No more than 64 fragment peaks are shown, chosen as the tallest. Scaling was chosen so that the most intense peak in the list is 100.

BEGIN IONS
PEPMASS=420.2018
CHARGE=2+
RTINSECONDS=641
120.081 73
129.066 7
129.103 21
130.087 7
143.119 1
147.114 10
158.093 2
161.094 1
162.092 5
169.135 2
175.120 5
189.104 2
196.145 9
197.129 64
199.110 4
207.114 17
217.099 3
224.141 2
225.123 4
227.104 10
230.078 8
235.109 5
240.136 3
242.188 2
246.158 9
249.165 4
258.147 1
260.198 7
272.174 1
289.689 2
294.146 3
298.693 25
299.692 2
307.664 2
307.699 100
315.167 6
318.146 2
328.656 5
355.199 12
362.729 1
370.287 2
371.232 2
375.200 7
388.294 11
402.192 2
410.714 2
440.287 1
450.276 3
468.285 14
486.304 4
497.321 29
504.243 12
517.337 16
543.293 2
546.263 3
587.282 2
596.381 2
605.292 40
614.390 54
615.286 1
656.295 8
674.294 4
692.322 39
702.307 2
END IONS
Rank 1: FSTEEAR (99%)
Elemental formula: C35H54N10O14 | Mass error: +8.3 ppm | Cleavages seen: 6 of 6 | Neutral mass: 838.389 Da | Residues whose order the peaks leave open: none
Peak identities:
120.08  imm. F
158.09  y1-17
175.12  y1
207.11  a2
217.10  b2-18
235.11  b2
246.16  y2
294.15  y5-18^2
318.15  b3-18
375.20  y3
504.24  y4
587.28  y5-18
605.29  y5
692.32  y6

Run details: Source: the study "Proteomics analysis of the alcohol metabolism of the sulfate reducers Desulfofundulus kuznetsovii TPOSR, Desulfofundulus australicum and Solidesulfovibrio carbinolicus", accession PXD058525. Experimental condition: material: cells; genotype: wild type; treatment: electron donor: methanol; dose: 20 mM; medium: sulfate basal medium with cobalt and vitamin B12; time: mid-exponential phase. Digest: trypsin. The mass spectrometer used was Orbitrap Exploris 480, with HCD as the fragmentation method.